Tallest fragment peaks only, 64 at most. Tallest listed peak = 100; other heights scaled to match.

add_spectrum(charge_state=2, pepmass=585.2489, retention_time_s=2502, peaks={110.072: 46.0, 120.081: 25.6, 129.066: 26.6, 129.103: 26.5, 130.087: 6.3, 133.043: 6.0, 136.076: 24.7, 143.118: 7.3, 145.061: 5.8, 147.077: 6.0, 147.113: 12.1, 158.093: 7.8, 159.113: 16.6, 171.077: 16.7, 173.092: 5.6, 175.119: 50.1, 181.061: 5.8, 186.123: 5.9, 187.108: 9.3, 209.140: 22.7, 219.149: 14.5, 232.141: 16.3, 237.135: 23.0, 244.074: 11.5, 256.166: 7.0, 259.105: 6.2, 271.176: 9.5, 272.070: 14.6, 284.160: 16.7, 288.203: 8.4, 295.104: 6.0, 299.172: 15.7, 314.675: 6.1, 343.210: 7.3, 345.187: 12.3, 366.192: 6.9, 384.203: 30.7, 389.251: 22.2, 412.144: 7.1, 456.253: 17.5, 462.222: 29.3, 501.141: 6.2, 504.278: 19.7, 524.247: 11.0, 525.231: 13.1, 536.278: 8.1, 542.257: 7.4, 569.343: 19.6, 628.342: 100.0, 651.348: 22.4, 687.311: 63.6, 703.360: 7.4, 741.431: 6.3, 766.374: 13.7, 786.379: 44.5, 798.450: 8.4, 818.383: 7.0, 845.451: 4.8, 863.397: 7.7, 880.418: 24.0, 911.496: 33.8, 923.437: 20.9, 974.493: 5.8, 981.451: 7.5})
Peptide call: EC[Carbamidomethyl]NDFDTIR, very high
Modifications: carbamidomethylation on C2 | Molecular formula: C47H72N14O19S | Mass error: +1.2 ppm | Matched intensity: 22% | Bonds covered: 7 of 8 | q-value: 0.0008 | Protein match: Uncharacterized protein (GEV33_014268, A0A8J6LD58) | Position in protein: 214-222 | Observed mass: 1168.483 Da
Peak assignments:
| m/z | ion |
|---|---|
| 175.119 | y1 |
| 288.203 | y2 |
| 389.251 | y3 |
| 504.278 | y4 |
| 651.348 | y5 |
| 766.374 | y6 |
| 880.418 | y7 |
| 158.093 | y1-NH3 |
| 271.176 | y2-NH3 |
| 863.397 | y7-NH3 |
| 272.070 | b2-H2O |
| 501.141 | b4-H2O |
| 120.081 | Imm-F |
| 133.043 | Imm-C(cam) |

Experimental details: Material from Tenebrio molitor was analysed. The proteins had been digested by trypsin. Fragmentation: HCD; instrument: Q Exactive HF.